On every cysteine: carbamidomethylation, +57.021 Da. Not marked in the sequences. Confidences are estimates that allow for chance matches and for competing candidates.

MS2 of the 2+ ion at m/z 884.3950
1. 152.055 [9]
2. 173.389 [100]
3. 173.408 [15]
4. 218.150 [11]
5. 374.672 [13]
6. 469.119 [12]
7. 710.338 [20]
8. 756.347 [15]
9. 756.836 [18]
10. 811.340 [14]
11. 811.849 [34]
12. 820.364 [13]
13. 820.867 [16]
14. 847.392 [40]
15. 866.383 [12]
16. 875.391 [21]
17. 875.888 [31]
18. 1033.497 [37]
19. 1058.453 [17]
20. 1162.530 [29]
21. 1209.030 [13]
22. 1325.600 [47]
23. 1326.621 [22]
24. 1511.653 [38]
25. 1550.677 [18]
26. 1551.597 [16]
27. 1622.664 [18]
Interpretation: GAQGEYESVHSFEEAK
Probability correct: 99%
Mods: none; Formula: C76H110N20O29; Precursor mass error: +0.4 ppm; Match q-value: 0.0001; Precursor neutral mass: 1766.775 Da; Order not shown by the fragments: G1-A2, G4-E5, S8-V9, S11-E14
What each peak is: 218.150 -> y2, 710.338 -> y6, 756.347 -> y13++, 811.340 -> b15++, 811.849 -> y14-NH3++, 820.364 -> y14++, 820.867 -> y14++ 13C, 847.392 -> y7, 875.391 -> prec-H2O++, 875.888 -> prec-NH3++, 1033.497 -> y9, 1058.453 -> b10, 1162.530 -> y10, 1325.600 -> y11, 1511.653 -> y13

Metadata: In terms of species, the sample is from Ferrimicrobium acidiphilum DSM 19497. Sample conditions: run type: fraction series; strain: DSM 19497; material: cells; fraction: basic reverse phase fraction 02. Protease: trypsin. Tandem mass spectra were obtained on Orbitrap Fusion by means of HCD fragmentation.